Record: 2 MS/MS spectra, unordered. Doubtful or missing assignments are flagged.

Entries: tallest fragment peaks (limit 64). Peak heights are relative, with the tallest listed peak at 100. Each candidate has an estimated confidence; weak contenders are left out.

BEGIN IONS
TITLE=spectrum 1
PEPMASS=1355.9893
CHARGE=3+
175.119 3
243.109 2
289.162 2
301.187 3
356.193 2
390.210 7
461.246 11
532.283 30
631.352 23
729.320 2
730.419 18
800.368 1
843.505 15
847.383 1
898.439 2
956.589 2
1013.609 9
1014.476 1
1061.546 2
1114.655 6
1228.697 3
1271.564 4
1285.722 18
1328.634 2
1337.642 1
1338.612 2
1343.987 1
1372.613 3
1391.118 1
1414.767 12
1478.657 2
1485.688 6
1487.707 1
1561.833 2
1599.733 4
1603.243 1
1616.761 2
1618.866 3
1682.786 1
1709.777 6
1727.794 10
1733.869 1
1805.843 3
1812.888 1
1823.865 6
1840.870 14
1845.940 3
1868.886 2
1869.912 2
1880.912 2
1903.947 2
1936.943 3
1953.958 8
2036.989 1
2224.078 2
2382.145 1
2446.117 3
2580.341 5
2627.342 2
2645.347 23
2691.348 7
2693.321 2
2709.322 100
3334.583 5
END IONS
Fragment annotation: 175.119 y_1 +R; 289.162 y_2 +N; 390.210 y_3 +T; 461.246 y_4 +A; 532.283 y_5 +A; 631.352 y_6 +V; 730.419 y_7 +V; 843.505 y_8 +I; 956.589 y_9 +I; 1013.609 y_10 +G; 1114.655 y_11 +T; 1228.697 y_12 +N; 1285.722 y_13 +G; 1414.767 y_14 +E; 1561.833 y_15 +F; 1618.866 y_16 +G; 1733.869 y_17 +D; 1880.912 y_18 +M(ox); 2224.078 y_21 +LTE; 729.320 b_9; 1271.564 b_13; 1372.613 b_14 +T; 1485.688 b_15 +L; 1599.733 b_16 +N; 800.368 b_16^2; 1727.794 b_17 +Q; 1840.870 b_18 +L; 1953.958 b_19 +L; 2446.117 b_23; 1709.777 b_17-H2O; 1823.865 b_18-NH3; 1936.943 b_19-NH3; 2036.989 b_20-H2O; 2382.145 b_23-CH4SO; 1812.888 a_18; 243.109 NQ internal; 356.193 LNQ internal
Top candidate: GTGIGGGNDEREQTLNQLLTEM(ox)DGFEGNTGIIVVAATNR selected as M+2 (prob. 0.99)
Monoisotopic mass: 4062.9553 Da
Cleavages seen: 26 of 38
Order not shown by the fragments: G1-D9, E10-Q13, T20-E21

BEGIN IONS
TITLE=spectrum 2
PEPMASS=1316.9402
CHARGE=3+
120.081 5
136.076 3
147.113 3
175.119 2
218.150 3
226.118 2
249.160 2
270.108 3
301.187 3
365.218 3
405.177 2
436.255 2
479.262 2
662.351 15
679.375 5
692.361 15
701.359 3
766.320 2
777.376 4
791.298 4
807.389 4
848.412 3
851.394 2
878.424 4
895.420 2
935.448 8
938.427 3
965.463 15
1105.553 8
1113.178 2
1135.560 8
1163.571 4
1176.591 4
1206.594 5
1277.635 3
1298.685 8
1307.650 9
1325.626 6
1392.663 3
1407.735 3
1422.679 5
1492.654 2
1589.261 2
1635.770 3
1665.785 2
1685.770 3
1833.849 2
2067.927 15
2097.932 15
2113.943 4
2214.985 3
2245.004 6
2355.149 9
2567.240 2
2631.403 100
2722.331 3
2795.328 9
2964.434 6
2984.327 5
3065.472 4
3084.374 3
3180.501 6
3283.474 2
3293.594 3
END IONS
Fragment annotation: 147.113 y_1 +K; 218.150 y_2 +A; 365.218 y_3 +F; 436.255 y_4 +A; 662.351 y_6 +PE; 777.376 y_7 +D; 848.412 y_8 +A; 935.448 y_9 +S; 1105.553 y_11 +GL; 1176.591 y_12 +A; 1277.635 y_13 +T; 1392.663 y_14 +D; 1635.770 y_16 +GW; 2067.927 y_20; 2214.985 y_21 +F; 2984.327 y_28; 1492.654 y_28^2; 965.463 b_9; 3084.374 b_29-NH3; 249.160 a_2; 270.108 PGD internal; 120.081 immonium F; 136.076 immonium Y
Top candidate: YLGPFSAQTPSYLTGEFPGDYGWDTAGLSADPEAFAK + a sodium ion in place of a proton (+21.982 Da) (site open) (prob. 0.40)

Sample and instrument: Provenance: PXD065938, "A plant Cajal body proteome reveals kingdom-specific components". Taxonomy: Nicotiana benthamiana. Experimental condition: material: leaf nuclear fractions and isolated Cajal bodies; extract: fluorescence-activated sorted nuclei and particles, crosslink reversed; method: label-free, Orbitrap Exploris 480, top20 HCD; pooled peak list. The proteins were cleaved with trypsin. Note that fragments of known charge are reported as if singly charged.